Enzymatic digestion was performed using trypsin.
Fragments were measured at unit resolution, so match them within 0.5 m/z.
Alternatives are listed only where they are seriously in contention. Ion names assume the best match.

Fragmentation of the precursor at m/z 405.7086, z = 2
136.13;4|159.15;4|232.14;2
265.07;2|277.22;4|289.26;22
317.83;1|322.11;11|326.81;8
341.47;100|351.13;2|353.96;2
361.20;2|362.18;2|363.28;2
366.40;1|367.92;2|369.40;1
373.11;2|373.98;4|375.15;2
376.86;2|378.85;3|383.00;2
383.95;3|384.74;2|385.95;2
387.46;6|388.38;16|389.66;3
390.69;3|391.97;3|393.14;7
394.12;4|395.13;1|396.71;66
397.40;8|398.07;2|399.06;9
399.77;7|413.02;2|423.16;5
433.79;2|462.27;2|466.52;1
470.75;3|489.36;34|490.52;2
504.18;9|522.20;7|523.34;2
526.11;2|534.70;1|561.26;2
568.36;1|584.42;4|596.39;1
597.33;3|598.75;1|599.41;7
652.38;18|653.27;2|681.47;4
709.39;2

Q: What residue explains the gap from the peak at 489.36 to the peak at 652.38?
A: Gap of 163.02 observed, consistent with residue mass 163.06 for tyrosine (Y).

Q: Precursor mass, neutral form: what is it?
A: Computed: 809.403 Da. Method: (m/z − 1.00728) × 2.

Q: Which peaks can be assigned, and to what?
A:
289.26,y3
388.38,y4
489.36,y5
652.38,y6
326.81,y6²⁺
159.15,b2
322.11,b3
423.16,b4
522.20,b5
504.18,b5-H2O
396.71,precursor-H2O²⁺
136.13,immonium Y
490.52,y5+i
523.34,b5+i
653.27,y6+i

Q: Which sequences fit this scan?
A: TGYTVGGR
Est. probability: 99%

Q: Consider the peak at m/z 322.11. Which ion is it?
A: Peak at m/z 322.11, assigned b3: the first 3 residues (TGY), charge 1+.

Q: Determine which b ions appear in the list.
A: b2, b3, b4 and b5.